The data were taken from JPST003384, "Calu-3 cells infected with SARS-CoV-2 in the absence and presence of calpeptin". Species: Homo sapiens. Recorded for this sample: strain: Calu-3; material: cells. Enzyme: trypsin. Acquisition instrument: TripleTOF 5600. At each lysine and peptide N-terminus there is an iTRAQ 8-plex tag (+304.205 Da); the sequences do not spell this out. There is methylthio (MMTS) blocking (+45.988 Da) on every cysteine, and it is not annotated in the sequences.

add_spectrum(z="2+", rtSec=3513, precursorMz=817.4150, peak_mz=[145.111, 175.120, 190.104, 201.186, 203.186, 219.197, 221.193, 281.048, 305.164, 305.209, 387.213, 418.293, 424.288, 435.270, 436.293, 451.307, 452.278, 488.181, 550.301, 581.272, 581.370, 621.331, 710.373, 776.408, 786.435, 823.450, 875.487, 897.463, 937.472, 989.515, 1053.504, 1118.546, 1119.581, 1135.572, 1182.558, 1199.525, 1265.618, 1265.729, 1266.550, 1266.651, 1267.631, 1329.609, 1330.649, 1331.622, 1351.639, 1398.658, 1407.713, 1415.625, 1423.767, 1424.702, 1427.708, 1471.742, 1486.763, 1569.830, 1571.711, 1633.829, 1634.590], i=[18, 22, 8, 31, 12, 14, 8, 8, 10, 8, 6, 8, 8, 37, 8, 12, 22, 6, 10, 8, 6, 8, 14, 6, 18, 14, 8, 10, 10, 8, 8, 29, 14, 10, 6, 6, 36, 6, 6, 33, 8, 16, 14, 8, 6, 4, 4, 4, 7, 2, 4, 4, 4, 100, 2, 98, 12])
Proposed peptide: FEELNM(ox)DLFR [confident]
Calculated monoisotopic mass: 1632.8124 Da
Mass error: +1.8 ppm
Matched intensity: 34%
Backbone bonds with an ion: 7 of 9
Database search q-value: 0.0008
From protein: Endoplasmic reticulum chaperone BiP (HSPA5, P11021)
Organism: Homo sapiens
Measured neutral mass: 1632.815 Da
Order not fixed by the main ion series: N5-M6, L8-F9
Peak identities: 175.120 (y1), 435.270 (y3), 550.301 (y4), 1053.504 (y8), 1182.558 (y9), 452.278 (b1), 710.373 (b3), 823.450 (b4), 305.164 (y2-NH3), 1118.546 (y9-CH4SO), 424.288 (a1), 1633.829 (parent)